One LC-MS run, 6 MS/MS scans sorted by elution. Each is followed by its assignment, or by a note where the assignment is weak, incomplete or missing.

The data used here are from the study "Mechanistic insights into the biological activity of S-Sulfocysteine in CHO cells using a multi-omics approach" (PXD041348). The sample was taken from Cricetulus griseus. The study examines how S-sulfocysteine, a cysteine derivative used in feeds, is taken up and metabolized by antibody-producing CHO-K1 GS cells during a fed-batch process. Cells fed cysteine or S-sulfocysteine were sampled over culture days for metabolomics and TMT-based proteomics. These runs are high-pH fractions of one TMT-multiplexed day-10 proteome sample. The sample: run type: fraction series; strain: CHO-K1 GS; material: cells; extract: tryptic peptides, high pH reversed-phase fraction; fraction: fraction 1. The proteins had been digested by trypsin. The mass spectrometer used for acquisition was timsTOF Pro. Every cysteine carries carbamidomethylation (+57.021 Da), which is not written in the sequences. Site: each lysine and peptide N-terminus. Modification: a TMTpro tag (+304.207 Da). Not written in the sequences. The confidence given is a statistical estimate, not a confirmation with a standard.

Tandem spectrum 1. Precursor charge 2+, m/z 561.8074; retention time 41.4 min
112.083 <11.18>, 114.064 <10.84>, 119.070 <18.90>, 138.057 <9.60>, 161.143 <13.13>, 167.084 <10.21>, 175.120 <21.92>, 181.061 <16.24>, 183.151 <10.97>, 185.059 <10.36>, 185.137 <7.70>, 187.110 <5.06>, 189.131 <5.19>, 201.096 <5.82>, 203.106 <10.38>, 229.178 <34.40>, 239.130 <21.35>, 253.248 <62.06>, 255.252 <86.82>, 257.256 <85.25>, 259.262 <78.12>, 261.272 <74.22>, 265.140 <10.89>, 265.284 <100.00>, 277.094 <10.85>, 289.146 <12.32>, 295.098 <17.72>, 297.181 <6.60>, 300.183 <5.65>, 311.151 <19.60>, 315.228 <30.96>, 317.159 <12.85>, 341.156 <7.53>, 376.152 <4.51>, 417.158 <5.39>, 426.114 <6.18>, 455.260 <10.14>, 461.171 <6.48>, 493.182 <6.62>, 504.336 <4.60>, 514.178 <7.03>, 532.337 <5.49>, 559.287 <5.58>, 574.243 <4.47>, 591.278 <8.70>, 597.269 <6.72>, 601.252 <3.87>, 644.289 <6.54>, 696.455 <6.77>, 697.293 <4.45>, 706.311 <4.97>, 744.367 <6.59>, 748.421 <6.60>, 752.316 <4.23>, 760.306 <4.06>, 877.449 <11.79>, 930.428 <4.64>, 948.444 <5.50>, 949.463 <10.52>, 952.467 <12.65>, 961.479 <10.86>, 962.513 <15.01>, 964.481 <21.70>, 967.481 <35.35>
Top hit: LNESEAR (0.50); none of these (0.50)
Measured neutral mass: 1121.600 Da
Fragment annotation: 175.120 is y1, 591.278 is y5, 748.421 is b4, 532.337 is b2, 574.243 is y5-17

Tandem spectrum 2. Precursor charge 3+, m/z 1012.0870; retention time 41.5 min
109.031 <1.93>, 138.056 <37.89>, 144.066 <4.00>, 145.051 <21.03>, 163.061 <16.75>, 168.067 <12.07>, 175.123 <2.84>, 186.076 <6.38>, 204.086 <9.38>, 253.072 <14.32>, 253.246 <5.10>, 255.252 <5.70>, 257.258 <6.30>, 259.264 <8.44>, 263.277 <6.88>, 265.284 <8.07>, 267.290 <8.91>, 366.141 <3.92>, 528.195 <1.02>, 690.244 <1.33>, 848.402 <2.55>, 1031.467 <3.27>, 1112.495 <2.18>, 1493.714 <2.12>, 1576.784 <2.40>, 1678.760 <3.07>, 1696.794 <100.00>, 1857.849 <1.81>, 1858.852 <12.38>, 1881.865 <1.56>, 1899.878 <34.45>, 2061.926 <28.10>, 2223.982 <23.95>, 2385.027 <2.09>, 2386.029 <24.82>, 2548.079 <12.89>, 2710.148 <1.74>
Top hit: unknown
Measured neutral mass: 3033.239 Da

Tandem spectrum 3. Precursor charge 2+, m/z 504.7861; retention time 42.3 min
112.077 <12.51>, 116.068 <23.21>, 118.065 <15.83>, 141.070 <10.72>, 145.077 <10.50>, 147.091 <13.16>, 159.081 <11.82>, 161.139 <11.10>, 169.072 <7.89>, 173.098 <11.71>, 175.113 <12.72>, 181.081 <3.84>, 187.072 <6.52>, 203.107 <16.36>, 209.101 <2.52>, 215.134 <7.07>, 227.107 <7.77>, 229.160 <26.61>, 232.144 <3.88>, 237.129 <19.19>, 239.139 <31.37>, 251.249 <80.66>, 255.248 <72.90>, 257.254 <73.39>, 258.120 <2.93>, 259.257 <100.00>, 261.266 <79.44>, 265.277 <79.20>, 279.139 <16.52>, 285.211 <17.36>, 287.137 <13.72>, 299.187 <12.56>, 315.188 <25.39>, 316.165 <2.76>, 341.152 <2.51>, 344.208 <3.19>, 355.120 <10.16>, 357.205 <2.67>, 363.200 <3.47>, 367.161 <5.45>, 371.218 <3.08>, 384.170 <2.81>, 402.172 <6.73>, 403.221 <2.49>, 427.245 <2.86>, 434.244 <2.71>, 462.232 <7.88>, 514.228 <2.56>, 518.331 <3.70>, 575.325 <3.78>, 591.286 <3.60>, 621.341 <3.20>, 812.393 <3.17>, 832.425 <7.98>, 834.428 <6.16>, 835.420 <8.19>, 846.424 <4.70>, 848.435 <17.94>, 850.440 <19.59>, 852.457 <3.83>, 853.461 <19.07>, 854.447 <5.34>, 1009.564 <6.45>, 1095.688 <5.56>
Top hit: no peptide assigned
Measured neutral mass: 1007.558 Da

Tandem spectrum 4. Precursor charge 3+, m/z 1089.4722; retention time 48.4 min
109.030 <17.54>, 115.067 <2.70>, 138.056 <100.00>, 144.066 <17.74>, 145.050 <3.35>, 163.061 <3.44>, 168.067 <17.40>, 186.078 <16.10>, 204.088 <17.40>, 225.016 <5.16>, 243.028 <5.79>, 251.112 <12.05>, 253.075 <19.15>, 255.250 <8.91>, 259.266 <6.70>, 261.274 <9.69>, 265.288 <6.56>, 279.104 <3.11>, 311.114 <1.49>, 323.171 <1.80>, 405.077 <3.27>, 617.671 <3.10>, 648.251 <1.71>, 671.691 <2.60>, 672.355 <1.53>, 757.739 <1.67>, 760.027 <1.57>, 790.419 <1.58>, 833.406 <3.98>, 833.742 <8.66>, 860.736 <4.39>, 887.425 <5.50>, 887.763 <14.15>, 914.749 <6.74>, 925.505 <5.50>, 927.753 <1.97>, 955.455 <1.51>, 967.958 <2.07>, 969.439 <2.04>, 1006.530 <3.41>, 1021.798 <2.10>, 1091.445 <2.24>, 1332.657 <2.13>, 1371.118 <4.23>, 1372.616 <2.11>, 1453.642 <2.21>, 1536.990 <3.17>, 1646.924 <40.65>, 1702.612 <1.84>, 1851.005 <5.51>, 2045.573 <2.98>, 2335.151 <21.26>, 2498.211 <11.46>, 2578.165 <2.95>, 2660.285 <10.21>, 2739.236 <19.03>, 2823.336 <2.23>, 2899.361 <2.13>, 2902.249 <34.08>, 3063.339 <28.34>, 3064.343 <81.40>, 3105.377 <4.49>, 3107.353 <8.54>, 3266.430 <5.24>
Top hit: no reliable match
Measured neutral mass: 3265.395 Da

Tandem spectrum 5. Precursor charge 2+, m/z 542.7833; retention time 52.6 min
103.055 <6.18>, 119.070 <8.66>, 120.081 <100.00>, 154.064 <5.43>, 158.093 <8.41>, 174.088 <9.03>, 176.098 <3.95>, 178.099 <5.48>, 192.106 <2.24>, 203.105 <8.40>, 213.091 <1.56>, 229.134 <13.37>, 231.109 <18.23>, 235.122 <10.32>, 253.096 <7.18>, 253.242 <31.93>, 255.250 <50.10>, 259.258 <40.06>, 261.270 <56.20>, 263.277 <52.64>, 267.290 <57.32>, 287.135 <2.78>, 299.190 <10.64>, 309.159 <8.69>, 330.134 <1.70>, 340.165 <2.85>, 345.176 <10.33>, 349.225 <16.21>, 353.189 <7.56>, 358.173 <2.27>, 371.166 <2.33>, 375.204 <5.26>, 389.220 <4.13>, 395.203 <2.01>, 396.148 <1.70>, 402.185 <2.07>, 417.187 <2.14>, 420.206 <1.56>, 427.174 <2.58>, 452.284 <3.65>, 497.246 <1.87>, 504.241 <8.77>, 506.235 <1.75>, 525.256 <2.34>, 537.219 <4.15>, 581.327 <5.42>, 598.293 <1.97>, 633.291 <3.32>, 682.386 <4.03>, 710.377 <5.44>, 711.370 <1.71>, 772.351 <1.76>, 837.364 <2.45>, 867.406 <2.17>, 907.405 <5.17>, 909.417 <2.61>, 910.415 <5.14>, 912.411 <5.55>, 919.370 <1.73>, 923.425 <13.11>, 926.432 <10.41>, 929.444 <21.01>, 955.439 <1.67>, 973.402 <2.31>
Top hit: none found
Measured neutral mass: 1083.552 Da

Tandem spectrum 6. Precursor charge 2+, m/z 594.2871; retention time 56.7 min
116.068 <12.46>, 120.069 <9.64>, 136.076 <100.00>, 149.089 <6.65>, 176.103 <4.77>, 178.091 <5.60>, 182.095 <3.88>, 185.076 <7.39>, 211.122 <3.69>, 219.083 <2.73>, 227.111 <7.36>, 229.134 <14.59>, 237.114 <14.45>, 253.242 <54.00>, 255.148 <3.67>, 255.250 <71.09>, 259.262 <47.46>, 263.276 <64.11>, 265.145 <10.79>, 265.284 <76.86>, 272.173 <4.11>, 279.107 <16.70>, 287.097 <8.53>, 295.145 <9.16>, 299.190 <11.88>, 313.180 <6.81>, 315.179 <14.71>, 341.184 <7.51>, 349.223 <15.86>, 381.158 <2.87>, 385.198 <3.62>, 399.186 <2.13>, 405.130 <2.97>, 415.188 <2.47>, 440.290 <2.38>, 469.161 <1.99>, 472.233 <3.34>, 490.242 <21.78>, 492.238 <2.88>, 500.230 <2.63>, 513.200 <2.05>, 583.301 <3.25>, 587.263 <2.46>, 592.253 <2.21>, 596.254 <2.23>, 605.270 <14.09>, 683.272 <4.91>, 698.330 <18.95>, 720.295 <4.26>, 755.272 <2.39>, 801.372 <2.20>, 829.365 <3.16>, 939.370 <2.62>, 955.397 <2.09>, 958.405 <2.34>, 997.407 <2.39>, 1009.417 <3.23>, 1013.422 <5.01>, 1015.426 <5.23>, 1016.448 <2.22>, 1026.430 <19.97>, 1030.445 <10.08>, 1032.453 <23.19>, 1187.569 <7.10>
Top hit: unidentified
Measured neutral mass: 1186.560 Da